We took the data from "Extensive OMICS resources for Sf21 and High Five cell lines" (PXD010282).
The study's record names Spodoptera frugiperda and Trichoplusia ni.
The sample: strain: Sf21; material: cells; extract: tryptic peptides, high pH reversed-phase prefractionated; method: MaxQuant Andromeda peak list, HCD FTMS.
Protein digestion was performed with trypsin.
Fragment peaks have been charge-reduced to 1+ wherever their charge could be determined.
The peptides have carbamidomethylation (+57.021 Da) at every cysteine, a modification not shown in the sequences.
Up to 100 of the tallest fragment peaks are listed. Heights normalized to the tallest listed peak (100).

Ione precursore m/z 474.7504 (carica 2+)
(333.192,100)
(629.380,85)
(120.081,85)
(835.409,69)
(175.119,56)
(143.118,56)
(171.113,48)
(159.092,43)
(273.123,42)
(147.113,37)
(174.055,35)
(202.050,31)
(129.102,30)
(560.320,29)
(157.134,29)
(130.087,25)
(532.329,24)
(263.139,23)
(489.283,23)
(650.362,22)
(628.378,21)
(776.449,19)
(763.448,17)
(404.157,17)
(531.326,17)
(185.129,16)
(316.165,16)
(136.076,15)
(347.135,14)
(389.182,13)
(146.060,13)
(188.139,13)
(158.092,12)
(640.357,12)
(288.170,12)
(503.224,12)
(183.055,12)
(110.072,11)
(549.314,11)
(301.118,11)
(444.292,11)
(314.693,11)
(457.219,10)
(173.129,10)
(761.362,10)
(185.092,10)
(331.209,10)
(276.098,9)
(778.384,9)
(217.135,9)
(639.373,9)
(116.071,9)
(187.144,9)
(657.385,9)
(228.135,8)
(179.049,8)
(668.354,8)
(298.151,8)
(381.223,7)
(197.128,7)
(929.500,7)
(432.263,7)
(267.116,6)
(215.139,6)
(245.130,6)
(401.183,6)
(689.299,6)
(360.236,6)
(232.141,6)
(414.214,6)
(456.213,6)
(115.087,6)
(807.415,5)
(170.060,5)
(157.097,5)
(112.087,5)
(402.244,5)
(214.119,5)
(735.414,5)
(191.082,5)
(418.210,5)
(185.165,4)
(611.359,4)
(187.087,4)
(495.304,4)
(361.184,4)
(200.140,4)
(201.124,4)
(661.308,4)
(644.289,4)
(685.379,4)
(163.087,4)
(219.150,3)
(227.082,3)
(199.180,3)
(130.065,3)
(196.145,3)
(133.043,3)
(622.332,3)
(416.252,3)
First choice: LGW[+31.9898]AGVWK
Probability: 0.90
Other candidates: none close
Molecular formula: C46H65N11O11
Calculated mass: 947.4865 Da
Mass error: -0.3 ppm
Intensity explained: 37%
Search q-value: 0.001
Observed mass: 947.486 Da
Ions assigned: {"147.113": "y1", "333.192": "y2", "432.263": "y3", "489.283": "y4", "560.320": "y5", "778.384": "y6", "835.409": "y7", "418.210": "y7^2+", "171.113": "b2", "389.182": "b3", "129.102": "y1-H2O", "130.087": "y1-NH3", "316.165": "y2-NH3", "761.362": "y6-NH3", "143.118": "a2", "361.184": "a3", "228.135": "int AGV", "347.135": "int GW[+31.9898]A", "404.157": "int GW[+31.9898]AG", "414.214": "int AGVW", "159.092": "immonium W"}